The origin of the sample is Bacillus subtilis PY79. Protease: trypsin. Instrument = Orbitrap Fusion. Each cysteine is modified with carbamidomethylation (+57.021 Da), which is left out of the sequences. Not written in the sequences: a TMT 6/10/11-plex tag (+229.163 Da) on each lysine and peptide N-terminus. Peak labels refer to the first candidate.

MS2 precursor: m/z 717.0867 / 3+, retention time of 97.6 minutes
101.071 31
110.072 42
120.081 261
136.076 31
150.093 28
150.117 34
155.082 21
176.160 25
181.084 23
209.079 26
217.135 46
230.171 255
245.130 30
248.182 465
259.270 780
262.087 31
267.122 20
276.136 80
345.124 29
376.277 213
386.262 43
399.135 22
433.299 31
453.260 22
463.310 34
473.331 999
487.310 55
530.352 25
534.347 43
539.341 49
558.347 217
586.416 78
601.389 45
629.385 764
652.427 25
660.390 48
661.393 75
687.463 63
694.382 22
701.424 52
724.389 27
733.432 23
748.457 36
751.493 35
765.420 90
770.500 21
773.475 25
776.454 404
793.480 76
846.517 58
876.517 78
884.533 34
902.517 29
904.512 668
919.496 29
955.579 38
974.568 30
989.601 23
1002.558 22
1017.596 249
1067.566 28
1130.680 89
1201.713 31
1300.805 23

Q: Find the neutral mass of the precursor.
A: 2148.238 Da, which is the difference m/z − 1.00728 multiplied by 3.

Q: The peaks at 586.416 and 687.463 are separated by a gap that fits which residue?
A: They sit 101.047 apart, and that matches threonine (T) (residue mass 101.048).

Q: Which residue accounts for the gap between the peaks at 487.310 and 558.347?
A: The spacing comes out at 71.037. That corresponds to alanine (A), residue mass 71.037.

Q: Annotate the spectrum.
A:
m/z 376.277: y1
m/z 473.331: y2
m/z 586.416: y3
m/z 687.463: y4
m/z 386.262: b2
m/z 487.310: b3
m/z 558.347: b4
m/z 629.385: b5
m/z 776.454: b6
m/z 904.512: b7
m/z 1017.596: b8
m/z 1130.680: b9
m/z 1201.713: b10
m/z 770.500: y5-CH4SO
m/z 955.579: y7-CH4SO
m/z 1002.558: y7-NH3
m/z 530.352: a4
m/z 601.389: a5
m/z 748.457: a6
m/z 876.517: a7
m/z 989.601: a8
m/z 262.087: internal NM[+15.9949]
m/z 276.136: internal FQ
m/z 101.071: immonium Q
m/z 120.081: immonium F
m/z 230.171: intact tag

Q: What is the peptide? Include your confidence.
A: GVTAAFQILANM[+15.9949]TIPK
Est. probability: 0.99
Competing matches: none

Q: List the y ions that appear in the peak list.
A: y1, y2, y3 and y4.

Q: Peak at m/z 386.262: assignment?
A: At m/z 386.262: b2, corresponding to the first 2 residues (GV), charge 1+.